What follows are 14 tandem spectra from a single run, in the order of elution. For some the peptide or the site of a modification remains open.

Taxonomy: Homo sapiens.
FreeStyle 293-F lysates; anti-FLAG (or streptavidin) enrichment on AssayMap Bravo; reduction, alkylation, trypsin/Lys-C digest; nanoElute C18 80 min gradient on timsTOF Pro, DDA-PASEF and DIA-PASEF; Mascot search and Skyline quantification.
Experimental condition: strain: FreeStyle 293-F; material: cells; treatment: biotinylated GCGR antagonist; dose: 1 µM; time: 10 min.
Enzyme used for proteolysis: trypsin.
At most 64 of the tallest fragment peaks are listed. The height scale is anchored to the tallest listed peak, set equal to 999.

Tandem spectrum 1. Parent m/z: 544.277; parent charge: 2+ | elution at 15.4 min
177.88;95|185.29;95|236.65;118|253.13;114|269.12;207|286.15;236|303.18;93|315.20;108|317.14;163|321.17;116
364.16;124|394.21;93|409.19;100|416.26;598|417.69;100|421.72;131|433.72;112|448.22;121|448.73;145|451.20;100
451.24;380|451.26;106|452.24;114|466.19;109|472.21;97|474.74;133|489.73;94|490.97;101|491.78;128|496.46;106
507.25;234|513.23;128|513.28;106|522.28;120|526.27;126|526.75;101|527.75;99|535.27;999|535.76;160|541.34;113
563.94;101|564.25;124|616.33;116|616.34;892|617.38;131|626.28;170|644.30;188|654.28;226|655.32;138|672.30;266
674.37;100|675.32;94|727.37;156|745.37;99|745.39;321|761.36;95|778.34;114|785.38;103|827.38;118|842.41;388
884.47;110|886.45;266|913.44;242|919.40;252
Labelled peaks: nothing assigned
Top hit: unknown

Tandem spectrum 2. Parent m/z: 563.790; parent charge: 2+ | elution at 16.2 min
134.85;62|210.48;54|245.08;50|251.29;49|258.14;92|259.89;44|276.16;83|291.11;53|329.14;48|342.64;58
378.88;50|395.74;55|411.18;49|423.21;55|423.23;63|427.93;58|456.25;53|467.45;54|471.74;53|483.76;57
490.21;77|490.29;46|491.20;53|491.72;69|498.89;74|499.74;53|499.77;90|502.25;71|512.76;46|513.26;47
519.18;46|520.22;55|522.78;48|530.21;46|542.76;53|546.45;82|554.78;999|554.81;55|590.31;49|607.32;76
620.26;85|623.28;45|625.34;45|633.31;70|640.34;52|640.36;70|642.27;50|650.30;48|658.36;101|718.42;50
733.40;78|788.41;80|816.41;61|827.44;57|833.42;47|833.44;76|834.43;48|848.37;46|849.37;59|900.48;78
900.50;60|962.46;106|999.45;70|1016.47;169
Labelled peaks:
y2: 276.16
b5: 625.34
y5: 658.36
b7-H2O: 833.42
y7: 900.50
Top hit: EPIERPEEK
Confidence in the match: 60%
Close rivals: another sequence or form, probability 40%

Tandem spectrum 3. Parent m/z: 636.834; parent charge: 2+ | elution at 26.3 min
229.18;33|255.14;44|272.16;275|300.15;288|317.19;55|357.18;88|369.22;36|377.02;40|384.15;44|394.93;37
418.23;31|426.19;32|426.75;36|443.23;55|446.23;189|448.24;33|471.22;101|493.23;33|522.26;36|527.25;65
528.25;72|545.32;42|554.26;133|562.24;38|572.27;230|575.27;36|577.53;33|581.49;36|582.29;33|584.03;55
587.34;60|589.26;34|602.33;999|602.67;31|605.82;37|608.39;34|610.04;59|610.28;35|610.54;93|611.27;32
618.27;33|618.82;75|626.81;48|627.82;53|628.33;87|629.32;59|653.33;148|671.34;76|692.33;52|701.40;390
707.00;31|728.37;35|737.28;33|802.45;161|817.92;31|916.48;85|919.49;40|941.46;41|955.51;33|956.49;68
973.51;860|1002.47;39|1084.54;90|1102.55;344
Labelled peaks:
a2: 272.16
b2: 300.15
y3: 317.19
b3: 357.18
a4: 443.23
y4: 446.23
b4: 471.22
b5-H2O: 554.26
b5: 572.27
y6: 602.33
precursor-H2O^2+: 627.82
precursor-NH3^2+: 628.33
b6-H2O: 653.33
b6: 671.34
y7: 701.40
y8: 802.45
y9: 916.48
y10-H2O: 955.51
y10: 973.51
y11-H2O: 1084.54
y11: 1102.55
Top hit: (+57.02)-LEGNTVGVEAAR
Confidence in the match: 85%
Close rivals: another sequence or form, probability 15%
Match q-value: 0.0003; Order not fixed by the main ion series: G7-V8, A10-R12

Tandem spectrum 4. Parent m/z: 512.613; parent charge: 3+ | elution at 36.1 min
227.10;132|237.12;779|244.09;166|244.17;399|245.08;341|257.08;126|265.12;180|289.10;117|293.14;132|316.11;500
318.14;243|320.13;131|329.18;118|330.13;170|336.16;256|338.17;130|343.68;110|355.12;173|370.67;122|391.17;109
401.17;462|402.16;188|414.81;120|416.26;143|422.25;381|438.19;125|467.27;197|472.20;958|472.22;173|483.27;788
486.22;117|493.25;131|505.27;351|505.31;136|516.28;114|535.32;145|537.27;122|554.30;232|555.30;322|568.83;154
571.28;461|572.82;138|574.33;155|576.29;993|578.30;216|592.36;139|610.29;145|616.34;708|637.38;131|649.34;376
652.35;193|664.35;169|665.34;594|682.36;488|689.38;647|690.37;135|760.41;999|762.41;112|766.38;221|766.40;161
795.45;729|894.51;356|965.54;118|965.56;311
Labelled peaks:
int. DEA: 316.11
y3-NH3: 329.18
b3: 401.17
b4: 472.20
y4: 483.27
y5-NH3: 537.27
y5: 554.30
b5: 571.28
y6-NH3: 665.34
y6: 682.36
y13^2+: 690.37
y7: 795.45
y8: 894.51
y9: 965.56
Top hit: (+57.02)-VDEAVAVLQAHQAK
Confidence in the match: 90%
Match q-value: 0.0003; Order not fixed by the main ion series: D2-E3, H11-K14

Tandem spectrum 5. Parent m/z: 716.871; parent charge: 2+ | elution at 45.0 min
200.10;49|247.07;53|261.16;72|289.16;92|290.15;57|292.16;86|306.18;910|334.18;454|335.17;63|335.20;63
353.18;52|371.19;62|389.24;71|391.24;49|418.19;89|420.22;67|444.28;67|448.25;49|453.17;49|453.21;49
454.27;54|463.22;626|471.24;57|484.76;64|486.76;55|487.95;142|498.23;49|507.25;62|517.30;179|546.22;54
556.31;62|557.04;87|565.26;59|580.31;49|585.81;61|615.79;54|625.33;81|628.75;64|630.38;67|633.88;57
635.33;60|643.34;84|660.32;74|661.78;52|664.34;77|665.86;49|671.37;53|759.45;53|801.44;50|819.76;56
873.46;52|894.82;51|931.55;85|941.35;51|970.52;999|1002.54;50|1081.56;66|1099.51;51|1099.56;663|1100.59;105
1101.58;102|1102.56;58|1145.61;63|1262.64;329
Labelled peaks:
a2: 306.18
b2: 334.18
y3: 389.24
b3: 463.22
y4: 517.30
y5: 630.38
y7: 873.46
y8: 970.52
y9-H2O: 1081.56
y9: 1099.56
y10: 1262.64
Top hit: (+57.02)-LYEPDQLQELK
Confidence in the match: 70%
Close rivals: another sequence or form, probability 30%

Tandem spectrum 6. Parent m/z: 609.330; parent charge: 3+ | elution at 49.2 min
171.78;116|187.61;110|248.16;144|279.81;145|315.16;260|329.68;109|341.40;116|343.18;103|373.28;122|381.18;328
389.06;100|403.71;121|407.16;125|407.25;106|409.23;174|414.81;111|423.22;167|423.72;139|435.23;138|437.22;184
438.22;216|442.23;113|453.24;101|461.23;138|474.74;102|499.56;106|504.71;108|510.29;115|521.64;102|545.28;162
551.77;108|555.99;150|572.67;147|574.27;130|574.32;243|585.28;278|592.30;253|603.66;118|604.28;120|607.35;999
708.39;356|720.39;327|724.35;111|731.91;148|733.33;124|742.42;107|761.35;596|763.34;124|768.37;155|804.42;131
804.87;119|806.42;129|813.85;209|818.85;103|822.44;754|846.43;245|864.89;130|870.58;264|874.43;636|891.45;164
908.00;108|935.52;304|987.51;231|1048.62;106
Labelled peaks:
y2: 248.16
b6-H2O^2+: 315.16
b4-H2O: 435.23
b8-H2O^2+: 437.22
b4: 453.24
y4: 510.29
y5: 607.35
y6: 708.39
b7-NH3: 761.35
y7-H2O: 804.42
y7: 822.44
b8-NH3: 874.43
b8: 891.45
y8: 935.52
b9-NH3: 987.51
y9: 1048.62
Top hit: (+57.02)-QGPLHGMLINTPYVTK
Confidence in the match: 45%
Close rivals: QGPLH(+57.02)GMLINTPYVTK, probability 5%; another sequence or form, probability 50%
Localization is not certain.

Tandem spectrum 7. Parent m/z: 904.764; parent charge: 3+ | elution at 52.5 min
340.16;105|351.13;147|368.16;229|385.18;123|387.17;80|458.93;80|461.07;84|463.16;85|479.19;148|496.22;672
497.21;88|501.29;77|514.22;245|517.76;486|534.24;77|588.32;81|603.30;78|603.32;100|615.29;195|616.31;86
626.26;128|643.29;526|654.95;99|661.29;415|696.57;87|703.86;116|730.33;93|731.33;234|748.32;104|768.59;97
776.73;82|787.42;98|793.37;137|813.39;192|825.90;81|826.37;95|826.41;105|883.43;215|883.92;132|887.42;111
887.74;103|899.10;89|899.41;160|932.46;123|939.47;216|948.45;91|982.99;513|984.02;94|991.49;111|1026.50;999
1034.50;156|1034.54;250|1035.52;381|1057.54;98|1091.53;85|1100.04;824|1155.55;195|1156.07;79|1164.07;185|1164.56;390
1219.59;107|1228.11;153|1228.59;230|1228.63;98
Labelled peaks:
b3-H2O: 368.16
b4-H2O: 496.22
b4: 514.22
y10^2+: 517.76
b5-H2O: 643.29
b5: 661.29
y13^2+: 703.86
b6: 748.32
precursor-NH3^3+: 899.10
y17^2+: 939.47
b8: 948.45
y18^2+: 982.99
y19^2+: 1026.50
y10: 1034.50
y20-NH3^2+: 1091.53
y20^2+: 1100.04
y21-NH3^2+: 1155.55
y21^2+: 1164.07
y11-NH3: 1164.56
y22-NH3^2+: 1219.59
y22^2+: 1228.11
Top hit: Q(+0.98)QQQFSSLDDKPQFPGASAEFIDK
Confidence in the match: 70%
Close rivals: QQQQ(+0.98)FSSLDDKPQFPGASAEFIDK, probability 10%; QQQ(+0.98)QFSSLDDKPQFPGASAEFIDK, probability 5%; another sequence or form, probability 15%
Localization is not certain.

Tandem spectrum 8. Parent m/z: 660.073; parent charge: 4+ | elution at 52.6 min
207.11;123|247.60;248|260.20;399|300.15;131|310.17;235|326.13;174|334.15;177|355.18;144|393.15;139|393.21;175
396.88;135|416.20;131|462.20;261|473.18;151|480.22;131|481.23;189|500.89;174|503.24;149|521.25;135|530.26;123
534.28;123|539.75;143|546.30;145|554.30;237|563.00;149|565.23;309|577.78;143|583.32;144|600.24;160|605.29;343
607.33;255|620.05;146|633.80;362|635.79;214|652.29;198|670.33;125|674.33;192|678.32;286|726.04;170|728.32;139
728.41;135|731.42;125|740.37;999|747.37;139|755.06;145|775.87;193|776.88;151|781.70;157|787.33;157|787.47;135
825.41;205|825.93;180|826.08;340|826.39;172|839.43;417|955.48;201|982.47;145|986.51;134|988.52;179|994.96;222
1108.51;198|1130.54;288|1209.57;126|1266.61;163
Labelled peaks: nothing assigned
Top hit: unassigned

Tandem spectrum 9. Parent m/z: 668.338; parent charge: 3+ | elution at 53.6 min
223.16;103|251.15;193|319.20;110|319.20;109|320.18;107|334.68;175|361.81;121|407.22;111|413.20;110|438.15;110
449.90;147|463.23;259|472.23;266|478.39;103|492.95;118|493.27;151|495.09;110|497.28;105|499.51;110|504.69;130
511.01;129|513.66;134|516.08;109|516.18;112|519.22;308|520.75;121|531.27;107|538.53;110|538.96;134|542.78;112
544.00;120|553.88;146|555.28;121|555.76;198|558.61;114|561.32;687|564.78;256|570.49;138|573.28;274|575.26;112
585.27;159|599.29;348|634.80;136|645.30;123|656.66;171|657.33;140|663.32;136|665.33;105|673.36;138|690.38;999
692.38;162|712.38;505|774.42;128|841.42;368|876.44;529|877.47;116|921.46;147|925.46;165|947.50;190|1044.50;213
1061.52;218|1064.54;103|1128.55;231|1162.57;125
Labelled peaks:
b2: 251.15
y3: 319.20
b8-NH3^2+: 463.23
y9^2+: 531.27
b10-NH3^2+: 555.76
y5: 561.32
y10-NH3^2+: 573.28
b5: 599.29
b11^2+: 657.33
y6: 690.38
b6: 712.38
b7: 841.42
y7: 876.44
b8-NH3: 925.46
y8: 947.50
y9-NH3: 1044.50
y9: 1061.52
y10: 1162.57
Top hit: IHAYNLETNAWEEIATK
Confidence in the match: 99%
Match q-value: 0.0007; Order not fixed by the main ion series: I1-H2, A3-N5, E13-I14, A15-K17

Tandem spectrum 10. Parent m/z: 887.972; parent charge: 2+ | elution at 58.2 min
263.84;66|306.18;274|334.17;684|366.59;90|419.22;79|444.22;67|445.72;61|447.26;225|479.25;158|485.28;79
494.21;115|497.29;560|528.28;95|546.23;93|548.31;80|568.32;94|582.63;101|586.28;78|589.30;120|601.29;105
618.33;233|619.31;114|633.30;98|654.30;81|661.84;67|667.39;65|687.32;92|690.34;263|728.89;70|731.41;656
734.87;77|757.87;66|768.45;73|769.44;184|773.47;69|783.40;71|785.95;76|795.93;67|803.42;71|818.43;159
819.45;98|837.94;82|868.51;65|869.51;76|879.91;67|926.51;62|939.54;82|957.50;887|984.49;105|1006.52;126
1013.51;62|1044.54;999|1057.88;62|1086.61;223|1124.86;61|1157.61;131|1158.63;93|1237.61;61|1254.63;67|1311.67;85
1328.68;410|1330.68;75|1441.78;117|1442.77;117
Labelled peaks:
a2: 306.18
b2: 334.17
b3: 447.26
y9^2+: 479.25
y5: 589.30
b5-NH3: 601.29
b5: 618.33
y6: 690.34
b6: 731.41
b7: 818.43
y9: 957.50
y10: 1044.54
y11: 1157.61
y12-NH3: 1254.63
y13-NH3: 1311.67
y13: 1328.68
y14: 1441.78
Top hit: (+57.02)-LYIGNLSPAVTADDLR
Confidence in the match: 40%
Close rivals: another sequence or form, probability 60%

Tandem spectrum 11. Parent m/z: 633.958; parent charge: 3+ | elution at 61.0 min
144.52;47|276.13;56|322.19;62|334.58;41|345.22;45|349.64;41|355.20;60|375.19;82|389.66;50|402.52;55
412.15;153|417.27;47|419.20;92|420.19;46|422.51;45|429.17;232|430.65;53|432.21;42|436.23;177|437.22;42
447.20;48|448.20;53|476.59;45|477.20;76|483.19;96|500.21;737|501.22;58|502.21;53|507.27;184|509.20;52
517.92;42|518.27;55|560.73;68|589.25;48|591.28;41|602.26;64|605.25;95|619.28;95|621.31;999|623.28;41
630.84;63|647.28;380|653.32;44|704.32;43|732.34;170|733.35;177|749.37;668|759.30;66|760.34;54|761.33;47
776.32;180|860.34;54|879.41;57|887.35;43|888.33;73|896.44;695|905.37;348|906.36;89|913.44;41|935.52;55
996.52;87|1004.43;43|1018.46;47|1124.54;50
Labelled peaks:
y2: 322.19
y6^2+: 375.19
b3-NH3: 412.15
y3-NH3: 419.20
b3: 429.17
y3: 436.23
int. AFEE: 477.20
b4-NH3: 483.19
b4: 500.21
y4: 507.27
a5: 619.28
y5: 621.31
b5: 647.28
y6-NH3: 732.34
y6: 749.37
b6-NH3: 759.30
b6: 776.32
y7-NH3: 879.41
b7-H2O: 887.35
b7-NH3: 888.33
y7: 896.44
b7: 905.37
b8: 1004.43
y9: 1124.54
Top hit: (+57.02)-NEQAFEEVFQNANFR
Confidence in the match: 70%
Close rivals: another sequence or form, probability 30%

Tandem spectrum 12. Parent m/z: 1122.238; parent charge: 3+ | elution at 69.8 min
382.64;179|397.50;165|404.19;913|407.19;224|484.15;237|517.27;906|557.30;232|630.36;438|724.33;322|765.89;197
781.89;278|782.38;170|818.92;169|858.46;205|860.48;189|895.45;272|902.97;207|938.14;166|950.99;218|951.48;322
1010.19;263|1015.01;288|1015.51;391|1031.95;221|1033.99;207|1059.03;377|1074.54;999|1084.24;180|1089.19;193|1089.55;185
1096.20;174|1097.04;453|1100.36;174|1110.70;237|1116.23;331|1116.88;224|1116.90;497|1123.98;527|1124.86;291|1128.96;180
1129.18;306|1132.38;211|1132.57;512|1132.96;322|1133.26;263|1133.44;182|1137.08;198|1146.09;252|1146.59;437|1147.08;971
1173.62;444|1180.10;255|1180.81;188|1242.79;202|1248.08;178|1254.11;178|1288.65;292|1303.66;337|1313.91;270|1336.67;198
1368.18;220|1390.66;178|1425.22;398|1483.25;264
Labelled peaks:
y3: 404.19
y4: 517.27
y5: 630.36
b14^2+: 724.33
y7: 858.46
y15^2+: 902.97
b18^2+: 950.99
b19^2+: 1015.01
b19^2+ isotope: 1015.51
y9: 1074.54
precursor-H2O^3+: 1116.23
b21-H2O^2+: 1137.08
b21^2+: 1146.09
b21^2+ isotope: 1146.59
b21^2+ 2nd isotope: 1147.08
y10: 1173.62
b23^2+: 1254.11
b24^2+: 1303.66
y11: 1336.67
b25^2+: 1368.18
Top hit: C(+57.02)PSSSGKPN(-17.03)HADILLINLQYVSEVEIINDR
Confidence in the match: 30%
Close rivals: another sequence or form, probability 70%

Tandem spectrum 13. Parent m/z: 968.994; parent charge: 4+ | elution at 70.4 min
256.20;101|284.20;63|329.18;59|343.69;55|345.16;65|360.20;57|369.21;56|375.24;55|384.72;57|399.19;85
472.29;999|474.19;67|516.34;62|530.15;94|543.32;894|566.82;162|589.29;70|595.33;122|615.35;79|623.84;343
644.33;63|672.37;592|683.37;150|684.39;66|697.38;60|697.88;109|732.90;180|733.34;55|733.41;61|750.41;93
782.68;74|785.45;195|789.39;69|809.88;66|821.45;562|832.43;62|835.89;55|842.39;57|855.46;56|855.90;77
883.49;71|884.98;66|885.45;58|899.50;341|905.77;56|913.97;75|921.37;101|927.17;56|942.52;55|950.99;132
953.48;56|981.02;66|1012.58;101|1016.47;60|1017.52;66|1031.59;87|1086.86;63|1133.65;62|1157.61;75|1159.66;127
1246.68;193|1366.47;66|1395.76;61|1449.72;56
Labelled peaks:
a2: 256.20
b2: 284.20
int. TVQ: 329.18
y3: 375.24
y7-NH3^2+: 384.72
y4: 472.29
y5: 543.32
b10^2+: 566.82
b11^2+: 595.33
b12^2+: 623.84
y6: 672.37
b13^2+: 697.38
b14^2+: 732.90
b6: 750.41
y7: 785.45
y13^2+: 789.39
b7: 821.45
y8: 899.50
y16^2+: 953.48
y9: 1012.58
b9: 1031.59
y10: 1159.66
b12: 1246.68
Top hit: (+57.02)-LLISHEAPLTGGFASEISSTVQEEC(+57.02)FLNLEAPISR
Confidence in the match: 70%
Close rivals: another sequence or form, probability 30%

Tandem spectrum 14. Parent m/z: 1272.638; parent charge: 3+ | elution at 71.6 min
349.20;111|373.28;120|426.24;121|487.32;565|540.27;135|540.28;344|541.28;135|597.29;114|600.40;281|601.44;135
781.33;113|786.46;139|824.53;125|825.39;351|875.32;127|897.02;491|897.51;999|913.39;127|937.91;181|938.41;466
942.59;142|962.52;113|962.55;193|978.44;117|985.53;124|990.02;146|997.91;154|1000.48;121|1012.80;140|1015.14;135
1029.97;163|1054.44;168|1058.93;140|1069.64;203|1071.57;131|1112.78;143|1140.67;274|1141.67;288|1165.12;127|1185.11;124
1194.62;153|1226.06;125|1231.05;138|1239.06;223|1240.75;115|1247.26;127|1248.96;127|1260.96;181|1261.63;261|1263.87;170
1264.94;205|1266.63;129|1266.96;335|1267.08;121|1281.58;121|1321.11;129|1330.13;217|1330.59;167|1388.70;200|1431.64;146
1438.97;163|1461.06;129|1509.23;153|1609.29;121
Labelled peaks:
y3: 373.28
b4: 426.24
y4: 487.32
b5: 540.28
y5: 600.40
b8: 825.39
y17^2+: 897.02
y17^2+ isotope: 897.51
y18^2+: 962.55
y9: 1069.64
y10: 1140.67
y10 isotope: 1141.67
y22^2+: 1165.12
y23-NH3^2+: 1185.11
precursor-H2O^3+: 1266.63
precursor-NH3^3+: 1266.96
Top hit: (+57.02)-APISNPGMSEAGNFGGNSFMPANGLTVAQNQVLNLIK
Confidence in the match: 40%
Close rivals: another sequence or form, probability 60%